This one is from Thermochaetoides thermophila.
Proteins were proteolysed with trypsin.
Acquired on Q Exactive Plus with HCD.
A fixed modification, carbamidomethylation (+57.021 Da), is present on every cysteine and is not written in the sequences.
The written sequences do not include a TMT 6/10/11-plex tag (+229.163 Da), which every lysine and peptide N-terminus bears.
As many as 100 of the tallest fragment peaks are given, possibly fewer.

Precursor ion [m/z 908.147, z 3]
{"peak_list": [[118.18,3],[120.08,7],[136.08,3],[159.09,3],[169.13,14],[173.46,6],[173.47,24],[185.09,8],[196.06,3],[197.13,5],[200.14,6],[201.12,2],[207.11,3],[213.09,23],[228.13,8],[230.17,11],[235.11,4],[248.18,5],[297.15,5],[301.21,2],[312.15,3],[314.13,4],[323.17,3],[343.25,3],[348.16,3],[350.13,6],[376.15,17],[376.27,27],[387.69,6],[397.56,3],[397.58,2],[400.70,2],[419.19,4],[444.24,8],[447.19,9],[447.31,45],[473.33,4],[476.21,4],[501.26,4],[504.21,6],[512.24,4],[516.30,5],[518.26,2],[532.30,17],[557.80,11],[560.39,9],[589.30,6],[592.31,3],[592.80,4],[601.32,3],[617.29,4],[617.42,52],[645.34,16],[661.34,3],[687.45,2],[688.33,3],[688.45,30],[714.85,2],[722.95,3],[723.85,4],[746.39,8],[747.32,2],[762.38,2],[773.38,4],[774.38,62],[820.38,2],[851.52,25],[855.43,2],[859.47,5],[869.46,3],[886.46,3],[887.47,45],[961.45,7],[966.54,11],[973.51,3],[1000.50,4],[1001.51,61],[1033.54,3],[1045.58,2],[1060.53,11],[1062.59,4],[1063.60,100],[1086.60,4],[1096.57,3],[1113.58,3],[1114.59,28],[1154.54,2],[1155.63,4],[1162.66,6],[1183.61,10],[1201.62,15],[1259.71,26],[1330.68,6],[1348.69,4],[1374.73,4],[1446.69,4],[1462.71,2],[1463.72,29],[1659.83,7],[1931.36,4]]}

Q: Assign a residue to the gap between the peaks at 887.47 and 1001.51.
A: A difference of 114.04 is observed; it matches asparagine (N), residue mass 114.04.

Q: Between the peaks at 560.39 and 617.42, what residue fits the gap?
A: The spacing of 57.03 matches glycine (G), whose residue mass is 57.02.

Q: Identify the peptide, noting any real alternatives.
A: {"ATNEEINISFDPVPDYAGIAK": "99%"}

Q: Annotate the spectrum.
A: 120.08 = imm(F); 136.08 = imm(Y); 169.13 = int. PV-CO; 185.09 = int. DP-CO; 197.13 = int. PV; 200.14 = int. IN-CO; 201.12 = int. IS; 207.11 = int. SF-CO; 213.09 = int. DP; 228.13 = int. IN; 230.17 = whole tag; 235.11 = int. SF; 301.21 = b1+; 312.15 = int. DPV; 350.13 = int. SFD; 376.15 = int. PDY; 376.27 = y1+; 447.19 = int. SFDP; 447.31 = y2+; 504.21 = int. PDYAG; 516.30 = b3+; 532.30 = y8++; 560.39 = y3+; 617.29 = int. PDYAGI; 617.42 = y4+; 645.34 = b4+; 688.45 = y5+; 746.39 = a5+; 774.38 = b5+; 851.52 = y6+; 859.47 = a6+; 869.46 = b6-H2O+; 887.47 = b6+; 966.54 = y7+; 973.51 = a7+; 1001.51 = b7+; 1045.58 = y8-H2O+; 1063.60 = y8+; 1086.60 = a8+; 1096.57 = b8-H2O+; 1114.59 = b8+; 1162.66 = y9+; 1183.61 = b9-H2O+; 1201.62 = b9+; 1259.71 = y10+; 1330.68 = b10-H2O+; 1348.69 = b10+; 1374.73 = y11+; 1446.69 = b11-NH3+; 1463.72 = b11+; 1659.83 = b13+

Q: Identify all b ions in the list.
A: b1, b3, b4, b5, b6, b7, b8, b9, b10, b11 and b13.

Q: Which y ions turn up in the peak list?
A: y1, y2, y3, y4, y5, y6, y7, y8, y9, y10 and y11.